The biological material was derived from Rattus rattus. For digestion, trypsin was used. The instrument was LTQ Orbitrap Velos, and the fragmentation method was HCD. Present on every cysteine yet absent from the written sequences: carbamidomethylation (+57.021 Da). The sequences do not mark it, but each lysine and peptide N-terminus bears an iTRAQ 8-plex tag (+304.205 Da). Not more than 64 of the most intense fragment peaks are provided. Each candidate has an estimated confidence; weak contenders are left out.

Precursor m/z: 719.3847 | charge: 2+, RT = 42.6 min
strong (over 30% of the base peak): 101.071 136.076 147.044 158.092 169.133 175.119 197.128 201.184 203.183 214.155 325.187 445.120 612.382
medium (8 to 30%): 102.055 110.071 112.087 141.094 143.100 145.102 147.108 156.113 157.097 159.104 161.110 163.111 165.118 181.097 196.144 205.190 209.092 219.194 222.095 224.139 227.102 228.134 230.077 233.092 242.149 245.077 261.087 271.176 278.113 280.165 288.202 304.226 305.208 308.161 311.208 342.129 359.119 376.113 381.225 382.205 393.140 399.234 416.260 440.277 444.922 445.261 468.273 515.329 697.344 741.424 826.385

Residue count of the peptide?
Residues: 9.

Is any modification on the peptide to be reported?
No, none.

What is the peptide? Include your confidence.
YNDEPVQIR
ID confidence: firm

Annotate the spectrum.
101.071 [imm. Q]; 102.055 [imm. E]; 112.087 [imm. R-NH3]; 136.076 [imm. Y]; 158.092 [y1-NH3]; 175.119 [y1]; 271.176 [y2-NH3]; 288.202 [y2]; 305.208 [whole tag]; 325.187 [PVQ internal]; 342.129 [DEP internal]; 359.119 [NDE internal]; 399.234 [y3-NH3]; 416.260 [y3]; 440.277 [a1]; 468.273 [b1]; 515.329 [y4]; 612.382 [y5]; 697.344 [b3]; 741.424 [y6]; 826.385 [b4]

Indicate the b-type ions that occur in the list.
b1, b3 and b4.

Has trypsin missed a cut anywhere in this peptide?
No missed cleavages.

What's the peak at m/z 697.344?
The ion observed at m/z 697.344 is b3. It represents the first 3 residues (YND), charge 1+.

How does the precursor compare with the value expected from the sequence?
Against the calculated m/z of 719.3856, the error is -1.3 ppm.